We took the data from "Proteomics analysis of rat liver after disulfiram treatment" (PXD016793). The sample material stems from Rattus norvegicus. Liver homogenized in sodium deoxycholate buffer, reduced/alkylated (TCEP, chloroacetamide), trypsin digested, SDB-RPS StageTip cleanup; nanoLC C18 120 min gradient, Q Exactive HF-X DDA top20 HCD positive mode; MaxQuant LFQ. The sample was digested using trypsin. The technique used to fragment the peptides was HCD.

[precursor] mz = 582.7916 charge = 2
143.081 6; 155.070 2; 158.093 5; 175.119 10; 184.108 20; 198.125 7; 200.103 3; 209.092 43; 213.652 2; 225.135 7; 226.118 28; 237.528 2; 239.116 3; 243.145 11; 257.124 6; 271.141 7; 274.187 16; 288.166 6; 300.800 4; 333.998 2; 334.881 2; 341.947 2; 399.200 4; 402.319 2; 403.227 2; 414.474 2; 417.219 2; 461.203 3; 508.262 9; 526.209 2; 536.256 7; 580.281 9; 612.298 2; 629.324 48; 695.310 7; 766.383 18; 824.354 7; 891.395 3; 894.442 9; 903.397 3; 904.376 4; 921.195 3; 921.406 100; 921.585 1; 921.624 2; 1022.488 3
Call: AAQQHPEEVR
Estimated confidence: confident
Precursor mass error: +0.3 ppm | Explained intensity: 35% | Cleavages seen: 7 of 9 | Observed mass: 1163.569 Da
Matched peaks:
| m/z | ion |
|---|---|
| 175.119 | y1 |
| 274.187 | y2 |
| 403.227 | y3 |
| 629.324 | y5 |
| 766.383 | y6 |
| 894.442 | y7 |
| 143.081 | b2 |
| 271.141 | b3 |
| 399.200 | b4 |
| 536.256 | b5 |
| 891.395 | b8 |
| 158.093 | y1-NH3 |
| 612.298 | y5-NH3 |
| 243.145 | a3 |
| 508.262 | a5 |